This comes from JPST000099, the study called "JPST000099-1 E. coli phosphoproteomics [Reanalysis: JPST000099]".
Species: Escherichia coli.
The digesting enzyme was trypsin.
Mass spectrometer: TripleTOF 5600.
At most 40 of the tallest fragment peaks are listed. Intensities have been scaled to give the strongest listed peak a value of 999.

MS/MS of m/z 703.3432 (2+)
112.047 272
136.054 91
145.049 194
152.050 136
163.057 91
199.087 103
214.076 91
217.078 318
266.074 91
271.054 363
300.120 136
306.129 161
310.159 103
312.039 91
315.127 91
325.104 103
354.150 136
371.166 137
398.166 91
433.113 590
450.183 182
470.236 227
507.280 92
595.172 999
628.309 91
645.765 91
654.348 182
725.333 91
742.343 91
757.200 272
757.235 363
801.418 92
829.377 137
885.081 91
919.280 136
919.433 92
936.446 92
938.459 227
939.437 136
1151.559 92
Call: NGQAVGTNTIGSSEA
ID confidence: 85%
Monoisotopic mass: 1404.6481 Da
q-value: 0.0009
Peptide ends: one end was not made by the enzyme
Fragment annotation:
y3	306.129
b4	371.166
y5	450.183
b5	470.236
b7	628.309
b8	742.343
b10-H2O	938.459